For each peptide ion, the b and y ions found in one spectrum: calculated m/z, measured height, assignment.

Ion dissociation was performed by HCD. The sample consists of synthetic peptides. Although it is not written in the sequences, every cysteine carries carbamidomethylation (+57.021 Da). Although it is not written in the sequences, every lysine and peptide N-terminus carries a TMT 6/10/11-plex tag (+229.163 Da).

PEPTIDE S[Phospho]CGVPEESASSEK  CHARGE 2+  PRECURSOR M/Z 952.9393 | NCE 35
376.2757 -> I=42 = y1+
397.1686 -> I=15 = b1+
505.3183 -> I=13 = y2+
557.1992 -> I=3 = b2+
592.3503 -> I=18 = y3+
596.7984 -> I=5 = y9++
614.2207 -> I=13 = b3+
679.3824 -> I=21 = y4+
713.2891 -> I=46 = b4+
750.4195 -> I=11 = y5+
837.4515 -> I=21 = y6+
939.3845 -> I=3 = b6+
966.4941 -> I=14 = y7+
1068.4270 -> I=1 = b7+
1095.5367 -> I=5 = y8+
1192.5895 -> I=100 = y9+
1291.6578 -> I=3 = y10+
1348.6793 -> I=4 = y11+
1508.7100 -> I=4 = y12+

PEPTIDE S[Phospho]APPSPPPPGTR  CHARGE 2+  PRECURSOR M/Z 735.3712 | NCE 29
175.1190 -> I=13 = y1+
276.1666 -> I=2 = y2+
333.1881 -> I=1 = y3+
361.2032 -> I=2 = y7++
397.1686 -> I=53 = b1+
430.2408 -> I=7 = y4+
453.2456 -> I=1 = y9++
468.2057 -> I=37 = b2+
501.7720 -> I=21 = y10++
527.2936 -> I=11 = y5+
565.2584 -> I=3 = b3+
624.3464 -> I=12 = y6+
721.3992 -> I=88 = y7+
749.3433 -> I=30 = b5+
808.4312 -> I=5 = y8+
905.4839 -> I=13 = y9+
943.4488 -> I=2 = b7+
1002.5367 -> I=100 = y10+
1073.5739 -> I=32 = y11+

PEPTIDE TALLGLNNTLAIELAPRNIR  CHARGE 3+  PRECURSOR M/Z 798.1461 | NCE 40
175.1190 -> I=47 = y1+
288.2030 -> I=5 = y2+
328.2036 -> I=9 = y5++
331.2179 -> I=23 = b1+
363.7221 -> I=6 = y6++
402.2550 -> I=54 = b2+
420.2641 -> I=22 = y7++
484.7854 -> I=4 = y8++
515.3391 -> I=74 = b3+
541.3275 -> I=11 = y9++
576.8460 -> I=8 = y10++
628.4232 -> I=57 = b4+
633.3881 -> I=6 = y11++
655.3998 -> I=15 = y5+
683.9119 -> I=6 = y12++
685.4446 -> I=100 = b5+
726.4370 -> I=12 = y6+
740.9333 -> I=6 = y13++
797.9548 -> I=13 = y14++
839.5210 -> I=15 = y7+
854.4968 -> I=7 = y15++
883.0076 -> I=19 = y16++
912.5716 -> I=30 = b7+
939.5496 -> I=13 = y17++
968.5636 -> I=13 = y8+
996.0962 -> I=10 = b17++
1026.6145 -> I=13 = b8+
1031.6102 -> I=14 = y19++
1053.1177 -> I=3 = b18++
1081.6477 -> I=12 = y9+
1109.6597 -> I=22 = b19++
1127.6622 -> I=14 = b9+
1152.6848 -> I=18 = y10+
1240.7462 -> I=4 = b10+
1265.7688 -> I=8 = y11+
1311.7833 -> I=5 = b11+
1366.8165 -> I=3 = y12+
1594.9023 -> I=3 = y14+